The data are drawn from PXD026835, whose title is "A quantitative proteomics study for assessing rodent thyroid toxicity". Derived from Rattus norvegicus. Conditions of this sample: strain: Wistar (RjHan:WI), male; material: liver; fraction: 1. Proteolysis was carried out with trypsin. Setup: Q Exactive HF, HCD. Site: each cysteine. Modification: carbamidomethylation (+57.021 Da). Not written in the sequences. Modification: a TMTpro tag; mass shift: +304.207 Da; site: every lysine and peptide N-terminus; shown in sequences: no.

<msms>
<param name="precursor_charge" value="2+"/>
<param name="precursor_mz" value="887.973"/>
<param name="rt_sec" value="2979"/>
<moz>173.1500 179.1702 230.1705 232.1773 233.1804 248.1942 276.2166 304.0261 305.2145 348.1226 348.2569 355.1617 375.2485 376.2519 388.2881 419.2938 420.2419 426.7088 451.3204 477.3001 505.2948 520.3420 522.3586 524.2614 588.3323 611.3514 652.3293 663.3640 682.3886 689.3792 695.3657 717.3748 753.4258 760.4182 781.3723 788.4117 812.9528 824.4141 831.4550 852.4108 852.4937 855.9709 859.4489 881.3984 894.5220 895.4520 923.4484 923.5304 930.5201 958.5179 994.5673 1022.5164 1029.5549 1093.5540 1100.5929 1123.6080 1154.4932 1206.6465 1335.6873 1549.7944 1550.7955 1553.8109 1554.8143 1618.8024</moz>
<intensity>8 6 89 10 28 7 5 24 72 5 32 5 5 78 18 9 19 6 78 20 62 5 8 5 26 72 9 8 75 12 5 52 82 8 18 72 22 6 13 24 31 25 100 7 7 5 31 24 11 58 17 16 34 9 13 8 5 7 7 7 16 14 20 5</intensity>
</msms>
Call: AEM(+15.99)EAAVAACK
Match probability: 99%
Cleavages seen: 10 of 10
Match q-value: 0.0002
Protein match: Methylmalonate-semialdehyde/malonate-semialdehyde dehydrogenase [acylating], mitochondrial (Aldh6a1, Q02253)
Protein positions: 77-87
Protein's organism: Rattus norvegicus
Observed mass: 1773.931 Da
Order taken from the database: none
What each peak is: 451.3204 [y1], 611.3514 [y2], 682.3886 [y3], 753.4258 [y4], 852.4937 [y5], 923.5304 [y6], 994.5673 [y7], 1123.6080 [y8], 376.2519 [b1], 505.2948 [b2], 652.3293 [b3], 781.3723 [b4], 852.4108 [b5], 923.4484 [b6], 1022.5164 [b7], 1093.5540 [b8], 1206.6465 [y9-CH4SO], 1335.6873 [y10-CH4SO], 588.3323 [b3-CH4SO], 717.3748 [b4-CH4SO], 788.4117 [b5-CH4SO], 859.4489 [b6-CH4SO], 958.5179 [b7-CH4SO], 1029.5549 [b8-CH4SO], 1100.5929 [b9-CH4SO], 348.2569 [a1], 477.3001 [a2], 824.4141 [a5], 895.4520 [a6], 855.9709 [precursor-CH4SO^2], 348.1226 [int. M(+15.99)EA], 305.2145 [whole tag]